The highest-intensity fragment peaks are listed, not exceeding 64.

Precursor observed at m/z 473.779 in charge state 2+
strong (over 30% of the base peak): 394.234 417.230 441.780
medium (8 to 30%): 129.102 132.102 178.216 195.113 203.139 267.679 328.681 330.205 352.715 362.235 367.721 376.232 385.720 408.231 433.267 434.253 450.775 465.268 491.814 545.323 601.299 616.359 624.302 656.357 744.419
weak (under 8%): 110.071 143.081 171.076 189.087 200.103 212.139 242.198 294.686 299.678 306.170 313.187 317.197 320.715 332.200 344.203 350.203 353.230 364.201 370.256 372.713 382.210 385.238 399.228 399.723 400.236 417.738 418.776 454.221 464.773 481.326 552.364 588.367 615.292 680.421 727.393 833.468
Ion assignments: 132.10 = y1 | 203.14 = y2 | 417.23 = b3 | 545.32 = b4 | 616.36 = b5 | 744.42 = b6 | 372.71 = b6(2+) | 408.23 = b7(2+) | 313.19 = y3-18 | 353.23 = b3-64 | 481.33 = b4-64 | 552.36 = b5-64 | 299.68 = b5-18(2+) | 680.42 = b6-64 | 727.39 = b6-17 | 364.20 = b6-17(2+) | 399.23 = b7-18(2+) | 242.20 = a2 | 588.37 = a5 | 441.78 = prec-64(2+) | 464.77 = prec-18(2+) | 465.27 = prec-17(2+)
Candidate peptides:
1. RIM(ox)KAQAL (near certain)
Chemical formula: C40H75N13O11S | Explained intensity: 45% | Bonds covered: 5 of 7 | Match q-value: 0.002

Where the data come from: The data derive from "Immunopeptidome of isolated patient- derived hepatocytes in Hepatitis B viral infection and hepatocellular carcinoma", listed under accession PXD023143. Sample origin: Homo sapiens. The sample: extract: HLA-I bound peptides (immunoprecipitation). Proteolytic digestion was not part of the sample preparation. The fragmentation method was HCD, and the measurements were made on Orbitrap Fusion Lumos.